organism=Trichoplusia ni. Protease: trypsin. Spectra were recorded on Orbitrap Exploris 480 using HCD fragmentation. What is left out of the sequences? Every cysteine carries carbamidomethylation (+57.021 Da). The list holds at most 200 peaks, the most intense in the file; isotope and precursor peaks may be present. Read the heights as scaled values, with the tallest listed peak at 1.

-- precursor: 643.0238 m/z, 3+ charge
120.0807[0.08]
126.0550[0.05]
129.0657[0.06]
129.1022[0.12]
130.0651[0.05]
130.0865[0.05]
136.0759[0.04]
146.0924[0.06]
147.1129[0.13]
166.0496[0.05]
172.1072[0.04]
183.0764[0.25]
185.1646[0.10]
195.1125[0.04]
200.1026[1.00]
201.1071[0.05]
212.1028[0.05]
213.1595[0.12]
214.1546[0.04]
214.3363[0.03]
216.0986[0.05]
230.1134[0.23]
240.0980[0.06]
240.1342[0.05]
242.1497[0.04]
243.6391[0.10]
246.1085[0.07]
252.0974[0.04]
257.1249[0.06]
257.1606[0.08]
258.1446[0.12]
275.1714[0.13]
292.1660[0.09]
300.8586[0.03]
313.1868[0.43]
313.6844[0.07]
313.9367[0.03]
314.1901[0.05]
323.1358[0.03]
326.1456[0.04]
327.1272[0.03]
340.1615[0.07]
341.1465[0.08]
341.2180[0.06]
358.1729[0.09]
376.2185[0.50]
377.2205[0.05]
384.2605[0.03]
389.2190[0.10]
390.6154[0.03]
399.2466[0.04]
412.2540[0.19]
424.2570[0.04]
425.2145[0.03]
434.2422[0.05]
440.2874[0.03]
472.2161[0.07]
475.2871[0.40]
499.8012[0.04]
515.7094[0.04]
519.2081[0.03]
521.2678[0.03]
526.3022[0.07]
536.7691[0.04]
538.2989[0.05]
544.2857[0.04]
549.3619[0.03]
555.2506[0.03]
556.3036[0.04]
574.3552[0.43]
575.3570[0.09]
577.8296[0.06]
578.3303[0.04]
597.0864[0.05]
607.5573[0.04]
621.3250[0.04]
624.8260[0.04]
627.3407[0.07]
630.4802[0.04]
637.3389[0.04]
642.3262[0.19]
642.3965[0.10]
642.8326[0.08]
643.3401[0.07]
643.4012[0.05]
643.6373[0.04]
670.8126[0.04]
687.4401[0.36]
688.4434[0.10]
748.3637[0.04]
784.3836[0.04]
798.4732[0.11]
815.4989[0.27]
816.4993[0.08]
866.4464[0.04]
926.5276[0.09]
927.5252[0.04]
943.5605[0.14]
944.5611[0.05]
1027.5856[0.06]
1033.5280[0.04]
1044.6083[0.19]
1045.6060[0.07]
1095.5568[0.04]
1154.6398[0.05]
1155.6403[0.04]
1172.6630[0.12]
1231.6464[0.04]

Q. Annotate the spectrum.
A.
| m/z | ion |
|---|---|
| 129.1022 | y(1)-H2O |
| 130.0865 | y(1)-NH3 |
| 147.1129 | y(1) |
| 172.1072 | a(2) |
| 183.0764 | b(2)-NH3 |
| 185.1646 | internal LV-CO |
| 200.1026 | b(2) |
| 201.1071 | b(2) M+1 |
| 212.1028 | internal TQ-H2O |
| 213.1595 | internal LV |
| 214.1546 | internal QL-CO |
| 216.0986 | internal NT |
| 230.1134 | internal TQ |
| 242.1497 | internal QL |
| 257.1249 | internal QQ |
| 257.1606 | y(2)-H2O |
| 258.1446 | y(2)-NH3 |
| 275.1714 | y(2) |
| 313.1868 | b(3) |
| 314.1901 | b(3) M+1 |
| 340.1615 | internal TQQ-H2O |
| 341.2180 | internal QLV |
| 358.1729 | internal TQQ |
| 376.2185 | y(3) |
| 377.2205 | y(3) M+1 |
| 384.2605 | a(4) |
| 399.2466 | y(7)-H2O++ |
| 412.2540 | b(4) |
| 440.2874 | internal QIVV |
| 472.2161 | internal NTQQ |
| 475.2871 | y(4) |
| 526.3022 | b(5) |
| 574.3552 | y(5) |
| 575.3570 | y(5) M+1 |
| 577.8296 | y(10)-H2O++ |
| 578.3303 | y(10)-H2O++ M+1 |
| 627.3407 | b(6) |
| 687.4401 | y(6) |
| 688.4434 | y(6) M+1 |
| 798.4732 | y(7)-NH3 |
| 815.4989 | y(7) |
| 816.4993 | y(7) M+1 |
| 926.5276 | y(8)-NH3 |
| 927.5252 | y(8)-NH3 M+1 |
| 943.5605 | y(8) |
| 944.5611 | y(8) M+1 |
| 1027.5856 | y(9)-NH3 |
| 1044.6083 | y(9) |
| 1045.6060 | y(9) M+1 |
| 1172.6630 | y(10) |

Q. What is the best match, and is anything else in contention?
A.
1. AQLVNTQQTQQIVVTQK - 99%

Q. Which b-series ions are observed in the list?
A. b2, b3, b4, b5 and b6.

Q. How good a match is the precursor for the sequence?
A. Taking 643.0251 as the calculated m/z, the error equals -2.0 ppm.